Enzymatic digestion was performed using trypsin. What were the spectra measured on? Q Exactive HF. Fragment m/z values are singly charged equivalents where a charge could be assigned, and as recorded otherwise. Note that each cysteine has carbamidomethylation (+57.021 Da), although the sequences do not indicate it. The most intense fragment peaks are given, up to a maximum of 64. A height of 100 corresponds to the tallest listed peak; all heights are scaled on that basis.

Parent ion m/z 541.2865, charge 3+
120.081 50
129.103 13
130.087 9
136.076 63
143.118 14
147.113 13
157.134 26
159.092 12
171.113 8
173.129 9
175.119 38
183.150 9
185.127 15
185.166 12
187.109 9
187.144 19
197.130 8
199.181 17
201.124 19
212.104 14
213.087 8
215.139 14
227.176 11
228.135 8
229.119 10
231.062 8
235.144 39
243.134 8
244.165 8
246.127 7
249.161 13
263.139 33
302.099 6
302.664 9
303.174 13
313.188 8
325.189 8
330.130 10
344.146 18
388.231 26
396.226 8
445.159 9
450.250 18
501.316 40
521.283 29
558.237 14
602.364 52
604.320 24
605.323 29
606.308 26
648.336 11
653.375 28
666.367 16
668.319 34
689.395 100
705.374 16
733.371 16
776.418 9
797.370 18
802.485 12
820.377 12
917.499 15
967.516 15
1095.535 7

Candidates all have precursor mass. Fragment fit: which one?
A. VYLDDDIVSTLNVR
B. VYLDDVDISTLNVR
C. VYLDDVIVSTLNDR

VYLDDVDISTLNVR, labeled B. Per candidate, the matched b and y ions number 6 for A, 9 for B and 3 for C.

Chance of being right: 0.99
Explained peaks:
ion	m/z
imm Y	136.076
y1	175.119
a2	235.144
b2	263.139
internal DDV	330.130
internal LDD	344.146
y3	388.231
internal DDVD	445.159
y8-H2O++	450.250
y4	501.316
y5	602.364
y6	689.395
y7	802.485
b7	820.377
y8	917.499